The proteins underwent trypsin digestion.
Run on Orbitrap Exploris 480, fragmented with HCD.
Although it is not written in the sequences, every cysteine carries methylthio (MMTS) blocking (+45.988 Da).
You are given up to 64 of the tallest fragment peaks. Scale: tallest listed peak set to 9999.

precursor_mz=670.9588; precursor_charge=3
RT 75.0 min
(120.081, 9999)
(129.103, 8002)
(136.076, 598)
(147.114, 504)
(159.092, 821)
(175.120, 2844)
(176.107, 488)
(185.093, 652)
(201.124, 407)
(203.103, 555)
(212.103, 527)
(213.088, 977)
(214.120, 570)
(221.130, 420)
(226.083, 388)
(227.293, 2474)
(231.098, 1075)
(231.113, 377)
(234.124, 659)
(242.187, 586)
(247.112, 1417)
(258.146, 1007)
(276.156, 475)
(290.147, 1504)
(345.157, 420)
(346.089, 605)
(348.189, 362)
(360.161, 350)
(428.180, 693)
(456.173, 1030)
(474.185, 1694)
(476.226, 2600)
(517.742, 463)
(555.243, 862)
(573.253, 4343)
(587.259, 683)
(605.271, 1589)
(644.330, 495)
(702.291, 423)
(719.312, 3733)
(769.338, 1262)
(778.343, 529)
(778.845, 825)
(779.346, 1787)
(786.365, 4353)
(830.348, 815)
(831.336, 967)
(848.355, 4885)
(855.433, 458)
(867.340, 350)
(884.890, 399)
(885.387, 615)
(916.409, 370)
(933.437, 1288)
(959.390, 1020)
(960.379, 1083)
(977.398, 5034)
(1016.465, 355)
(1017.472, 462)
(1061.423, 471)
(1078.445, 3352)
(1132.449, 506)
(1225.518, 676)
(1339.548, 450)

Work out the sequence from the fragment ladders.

With m/z 670.9588 and charge 3+, the precursor has a neutral mass of 2009.855 Da.

y ions: C-terminus first, starting mass water plus a proton (19.018):
y1 175.120: +156.102 = R
y2 290.147: +115.027 = D
y3 476.226: +186.079 = W
y4 605.271: +129.045 = E
y5 719.312: +114.041 = N
y6 848.355: +129.043 = E
y7 977.398: +129.043 = E
y8 1078.445: +101.047 = T
y9 1225.518: +147.073 = F
y10 1339.548: +114.030 = N
Mass difference, last y ion to MH+: 671.31 = an unread stretch

b series, N-terminal residue first, counted from a proton (1.007):
b? 474.185: +473.178 = an unread stretch
b? 573.253: +99.068 = V
b? 786.365: +213.112 = a mass that would fit G + R, or N + V
b? 933.437: +147.072 = F

From b 573.253, y 1339.548 and the neutral mass: 99.07 = V

Combined: <gap 473.178>VVNFTEENEWDR. These steps give only the mass of each gap.

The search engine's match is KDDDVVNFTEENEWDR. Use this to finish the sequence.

473.178 Da is KDDD, whose residues add up to 473.176.
Its calculated mass is 2009.860 Da, and the precursor gives 2009.855.

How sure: 99%
Marked peaks:
120.081: immonium F
159.092: immonium W
175.120: y1
203.103: internal TE-CO
213.088: internal TE-H2O
214.120: internal VN
231.098: internal TE
290.147: y2
346.089: internal DDD
360.161: y5++
456.173: b4-H2O
474.185: b4
476.226: y3
517.742: b9++
555.243: b5-H2O
573.253: b5
587.259: y4-H2O
605.271: y4
702.291: y5-NH3
719.312: y5
786.365: b7
830.348: y6-H2O
831.336: y6-NH3
848.355: y6
916.409: b8-NH3
933.437: b8
959.390: y7-H2O
960.379: y7-NH3
977.398: y7
1016.465: b9-H2O
1061.423: y8-NH3
1078.445: y8
1225.518: y9
1339.548: y10